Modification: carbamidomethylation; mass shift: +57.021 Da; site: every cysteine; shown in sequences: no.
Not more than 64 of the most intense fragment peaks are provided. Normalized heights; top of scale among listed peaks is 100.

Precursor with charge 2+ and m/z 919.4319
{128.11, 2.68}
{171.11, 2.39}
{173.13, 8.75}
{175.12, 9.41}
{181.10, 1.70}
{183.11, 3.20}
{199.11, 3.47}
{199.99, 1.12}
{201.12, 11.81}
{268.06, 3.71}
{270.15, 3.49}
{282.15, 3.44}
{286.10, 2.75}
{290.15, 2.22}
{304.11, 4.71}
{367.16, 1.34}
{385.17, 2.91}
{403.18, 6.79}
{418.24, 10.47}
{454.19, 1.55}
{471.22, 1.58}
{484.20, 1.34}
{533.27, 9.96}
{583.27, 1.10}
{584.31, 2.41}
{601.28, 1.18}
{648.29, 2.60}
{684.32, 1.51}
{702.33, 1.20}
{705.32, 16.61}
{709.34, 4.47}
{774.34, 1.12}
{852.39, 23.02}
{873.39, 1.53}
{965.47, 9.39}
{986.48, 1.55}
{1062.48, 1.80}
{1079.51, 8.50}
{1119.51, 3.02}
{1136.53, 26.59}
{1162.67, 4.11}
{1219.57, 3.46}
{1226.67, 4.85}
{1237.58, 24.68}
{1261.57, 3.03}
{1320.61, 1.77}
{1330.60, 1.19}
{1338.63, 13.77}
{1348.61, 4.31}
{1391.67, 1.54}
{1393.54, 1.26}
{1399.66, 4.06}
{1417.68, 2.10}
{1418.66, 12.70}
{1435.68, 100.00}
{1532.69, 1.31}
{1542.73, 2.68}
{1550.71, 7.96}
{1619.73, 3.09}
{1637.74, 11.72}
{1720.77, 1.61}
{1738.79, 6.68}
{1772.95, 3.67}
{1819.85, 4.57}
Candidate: VTSDPTTGNLFGDDKDR
Probability: 99%
Elemental formula: C76H120N22O31; Share of listed intensity explained: 88%; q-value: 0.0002; Organism: Streptomyces rimosus
Peaks accounted for:
* 171.11 = int. PT-28
* 173.13 = a2
* 175.12 = y1
* 181.10 = int. PT-18
* 183.11 = b2-18
* 199.11 = int. PT
* 201.12 = b2
* 270.15 = b3-18
* 286.10 = int. TSD-18
* 290.15 = y2
* 304.11 = int. TSD
* 385.17 = b4-18
* 403.18 = b4
* 418.24 = y3
* 471.22 = int. PTTGN
* 533.27 = y4
* 583.27 = b6-18
* 584.31 = int. PTTGNL
* 601.28 = b6
* 648.29 = y5
* 684.32 = b7-18
* 702.33 = b7
* 705.32 = y6
* 709.34 = y13-18^2+
* 852.39 = y7
* 873.39 = b9
* 965.47 = y8
* 986.48 = b10
* 1062.48 = y9-17
* 1079.51 = y9
* 1119.51 = y10-17
* 1136.53 = y10
* 1219.57 = y11-18
* 1237.58 = y11
* 1320.61 = y12-18
* 1338.63 = y12
* 1417.68 = y13-18
* 1418.66 = y13-17
* 1435.68 = y13
* 1532.69 = y14-18
* 1550.71 = y14
* 1619.73 = y15-18
* 1637.74 = y15
* 1720.77 = y16-18
* 1738.79 = y16

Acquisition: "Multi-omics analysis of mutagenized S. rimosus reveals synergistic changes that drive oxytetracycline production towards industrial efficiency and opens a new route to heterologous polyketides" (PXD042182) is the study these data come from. The sample material stems from Streptomyces rimosus subsp. rimosus. The digestion used trypsin. Instrument used: Q Exactive HF. Fragment m/z values are singly charged equivalents where a charge could be assigned, and as recorded otherwise.